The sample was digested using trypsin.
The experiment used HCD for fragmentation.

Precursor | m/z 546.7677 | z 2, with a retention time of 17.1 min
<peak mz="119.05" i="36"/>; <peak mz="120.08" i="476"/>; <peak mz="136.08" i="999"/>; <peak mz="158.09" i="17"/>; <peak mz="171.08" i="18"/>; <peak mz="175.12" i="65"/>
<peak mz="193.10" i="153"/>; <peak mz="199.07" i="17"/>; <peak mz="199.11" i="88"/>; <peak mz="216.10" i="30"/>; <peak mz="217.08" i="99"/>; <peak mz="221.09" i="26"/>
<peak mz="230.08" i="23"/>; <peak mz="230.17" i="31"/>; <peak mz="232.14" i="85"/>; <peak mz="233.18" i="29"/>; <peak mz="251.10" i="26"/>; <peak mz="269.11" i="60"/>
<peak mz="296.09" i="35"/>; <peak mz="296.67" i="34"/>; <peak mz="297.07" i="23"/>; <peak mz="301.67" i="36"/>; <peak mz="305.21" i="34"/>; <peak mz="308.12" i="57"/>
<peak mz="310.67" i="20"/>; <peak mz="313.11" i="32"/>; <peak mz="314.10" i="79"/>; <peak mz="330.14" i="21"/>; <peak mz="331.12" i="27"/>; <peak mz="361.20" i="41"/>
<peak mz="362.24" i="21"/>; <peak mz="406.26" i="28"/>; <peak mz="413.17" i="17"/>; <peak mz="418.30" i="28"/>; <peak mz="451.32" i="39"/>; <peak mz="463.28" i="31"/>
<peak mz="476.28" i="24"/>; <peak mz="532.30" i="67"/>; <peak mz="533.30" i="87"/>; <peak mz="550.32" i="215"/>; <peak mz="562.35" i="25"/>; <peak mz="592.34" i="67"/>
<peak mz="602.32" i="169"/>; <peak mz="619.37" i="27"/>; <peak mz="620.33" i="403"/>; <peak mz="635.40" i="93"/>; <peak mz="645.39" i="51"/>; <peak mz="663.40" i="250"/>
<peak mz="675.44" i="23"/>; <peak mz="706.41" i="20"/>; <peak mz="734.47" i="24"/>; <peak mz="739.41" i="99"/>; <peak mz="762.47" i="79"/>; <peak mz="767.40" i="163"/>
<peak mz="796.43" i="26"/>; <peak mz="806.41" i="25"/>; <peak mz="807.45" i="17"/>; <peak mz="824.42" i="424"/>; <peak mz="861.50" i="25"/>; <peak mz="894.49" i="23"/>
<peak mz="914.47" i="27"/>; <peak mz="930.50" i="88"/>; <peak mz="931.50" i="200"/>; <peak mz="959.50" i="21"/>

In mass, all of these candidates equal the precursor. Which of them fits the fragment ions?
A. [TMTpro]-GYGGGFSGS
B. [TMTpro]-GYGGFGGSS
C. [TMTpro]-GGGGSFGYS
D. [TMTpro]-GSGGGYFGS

[TMTpro]-GGGGSFGYS, candidate C. Totals of matched b and y ions: 1 for A, 1 for B, 7 for C and 2 for D.

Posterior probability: 99%
Peaks accounted for: immonium F at 120.08, immonium Y at 136.08, int(GY-CO) at 193.10, int(GY) at 221.09, y2-H2O at 251.10, y2 at 269.11, whole tag at 305.21, y3-H2O at 308.12, b1 at 362.24, b3 at 476.28, b4 at 533.30, a5 at 592.34, b5-H2O at 602.32, b5 at 620.33, a6 at 739.41, b6 at 767.40, a7 at 796.43, b7-H2O at 806.41, b7 at 824.42